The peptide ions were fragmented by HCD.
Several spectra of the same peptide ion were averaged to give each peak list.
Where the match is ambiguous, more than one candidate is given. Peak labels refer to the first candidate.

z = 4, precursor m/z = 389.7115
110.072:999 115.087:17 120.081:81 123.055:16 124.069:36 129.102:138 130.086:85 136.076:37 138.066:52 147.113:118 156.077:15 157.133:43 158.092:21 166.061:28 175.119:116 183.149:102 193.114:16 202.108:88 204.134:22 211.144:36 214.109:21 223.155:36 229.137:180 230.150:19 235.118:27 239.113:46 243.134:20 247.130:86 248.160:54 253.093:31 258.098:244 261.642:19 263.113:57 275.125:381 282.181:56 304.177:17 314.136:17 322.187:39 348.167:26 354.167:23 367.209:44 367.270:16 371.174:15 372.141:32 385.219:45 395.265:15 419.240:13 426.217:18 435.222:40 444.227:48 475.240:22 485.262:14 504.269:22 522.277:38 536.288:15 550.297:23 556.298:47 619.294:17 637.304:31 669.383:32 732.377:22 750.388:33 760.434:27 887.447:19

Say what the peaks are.
m/z 147.113: y1 +K
m/z 248.160: y2 +T
m/z 385.219: y3 +H
m/z 193.114: y3²⁺
m/z 522.277: y4 +H
m/z 261.642: y4²⁺
m/z 637.304: y5 +D
m/z 750.388: y6 +L
m/z 887.447: y7 +H
m/z 444.227: y7²⁺
m/z 536.288: y9²⁺ +AI
m/z 275.125: b2 +HH
m/z 138.066: b2²⁺
m/z 485.262: b4 +PL
m/z 243.134: b4²⁺
m/z 556.298: b5 +A
m/z 669.383: b6 +I
m/z 129.102: y1-H2O
m/z 130.086: y1-NH3
m/z 230.150: y2-H2O
m/z 367.209: y3-H2O
m/z 504.269: y4-H2O
m/z 619.294: y5-H2O
m/z 732.377: y6-H2O
m/z 435.222: y7-H2O²⁺
m/z 354.167: b3-H2O
m/z 247.130: a2
m/z 183.149: int(PL-CO)
m/z 211.144: int(PL)
m/z 235.118: int(HP)
m/z 239.113: int(HT)
m/z 253.093: int(DH)
m/z 282.181: int(PLA)
m/z 322.187: int(AIH)
m/z 395.265: int(PLAI)
m/z 419.240: int(HPLA)
m/z 110.072: imm(H)

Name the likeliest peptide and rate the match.
HHPLAIHLDHHTK [99%]